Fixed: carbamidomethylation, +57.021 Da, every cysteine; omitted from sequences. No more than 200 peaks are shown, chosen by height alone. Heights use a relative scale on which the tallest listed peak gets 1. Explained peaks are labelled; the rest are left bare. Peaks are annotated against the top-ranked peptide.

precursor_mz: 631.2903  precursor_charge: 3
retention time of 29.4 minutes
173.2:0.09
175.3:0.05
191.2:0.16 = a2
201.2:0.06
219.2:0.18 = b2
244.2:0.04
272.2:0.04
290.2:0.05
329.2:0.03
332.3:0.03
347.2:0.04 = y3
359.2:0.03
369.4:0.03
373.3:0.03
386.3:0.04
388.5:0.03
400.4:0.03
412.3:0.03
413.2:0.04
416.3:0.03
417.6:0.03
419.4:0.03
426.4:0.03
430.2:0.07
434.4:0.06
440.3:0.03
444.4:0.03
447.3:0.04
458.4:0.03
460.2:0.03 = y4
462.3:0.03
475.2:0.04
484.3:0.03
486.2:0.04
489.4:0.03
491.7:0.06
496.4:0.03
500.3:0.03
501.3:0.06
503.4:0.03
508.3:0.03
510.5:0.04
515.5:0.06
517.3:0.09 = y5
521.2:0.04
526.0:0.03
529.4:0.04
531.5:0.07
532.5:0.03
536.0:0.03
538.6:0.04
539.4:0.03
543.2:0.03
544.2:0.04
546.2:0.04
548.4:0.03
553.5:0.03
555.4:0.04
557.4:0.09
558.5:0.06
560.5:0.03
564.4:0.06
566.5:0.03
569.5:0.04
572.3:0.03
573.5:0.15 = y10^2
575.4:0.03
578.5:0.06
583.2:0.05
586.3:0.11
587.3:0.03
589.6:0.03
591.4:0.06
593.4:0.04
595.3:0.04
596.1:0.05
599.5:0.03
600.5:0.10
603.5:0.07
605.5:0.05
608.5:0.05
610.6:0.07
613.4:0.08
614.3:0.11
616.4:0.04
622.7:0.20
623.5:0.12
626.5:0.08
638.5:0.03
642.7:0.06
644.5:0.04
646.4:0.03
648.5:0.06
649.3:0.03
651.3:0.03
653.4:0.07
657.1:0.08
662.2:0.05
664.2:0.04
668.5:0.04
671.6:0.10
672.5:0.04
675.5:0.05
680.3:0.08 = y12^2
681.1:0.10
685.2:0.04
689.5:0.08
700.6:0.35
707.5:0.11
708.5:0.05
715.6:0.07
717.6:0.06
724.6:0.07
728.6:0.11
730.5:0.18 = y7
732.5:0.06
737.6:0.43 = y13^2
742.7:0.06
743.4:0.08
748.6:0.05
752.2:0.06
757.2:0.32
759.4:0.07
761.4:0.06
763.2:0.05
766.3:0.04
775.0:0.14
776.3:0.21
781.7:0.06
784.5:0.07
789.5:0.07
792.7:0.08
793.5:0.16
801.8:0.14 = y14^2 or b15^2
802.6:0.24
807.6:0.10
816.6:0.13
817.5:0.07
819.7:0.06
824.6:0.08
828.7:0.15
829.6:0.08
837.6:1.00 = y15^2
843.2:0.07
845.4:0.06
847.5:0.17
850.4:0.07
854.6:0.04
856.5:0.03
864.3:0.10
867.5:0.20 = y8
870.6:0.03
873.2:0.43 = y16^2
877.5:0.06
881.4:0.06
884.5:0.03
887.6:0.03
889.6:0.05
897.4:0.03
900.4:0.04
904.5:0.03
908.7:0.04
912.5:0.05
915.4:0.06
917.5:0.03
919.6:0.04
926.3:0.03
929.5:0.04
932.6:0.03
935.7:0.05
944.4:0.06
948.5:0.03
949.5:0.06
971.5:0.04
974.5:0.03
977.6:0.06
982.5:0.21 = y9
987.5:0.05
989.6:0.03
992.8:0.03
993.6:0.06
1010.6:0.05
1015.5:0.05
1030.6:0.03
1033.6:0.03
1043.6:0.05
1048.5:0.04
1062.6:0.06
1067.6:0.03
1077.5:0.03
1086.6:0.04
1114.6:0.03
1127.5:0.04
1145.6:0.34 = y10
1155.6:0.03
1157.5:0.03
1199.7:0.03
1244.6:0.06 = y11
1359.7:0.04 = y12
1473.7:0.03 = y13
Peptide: FAAENDVYDHVNGLGDR (99%)
Calculated mass: 1890.8497 Da | Precursor error: -0.3 ppm | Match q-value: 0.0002 | Observed mass: 1890.849 Da

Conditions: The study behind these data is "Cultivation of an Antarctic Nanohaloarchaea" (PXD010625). The sample: run type: fraction series; organism: Candidatus Nanohaloarchaeum antarcticus with Halorubrum lacusprofundi (enrichment co-culture); material: cells (whole cell protein extract); extract: SDS-PAGE gel slice, in-gel trypsin digest; fraction: gel slice below 52 kDa. enzyme=trypsin. Run on Orbitrap Fusion Lumos. Fragment masses are of low resolution, good to about 0.5 m/z.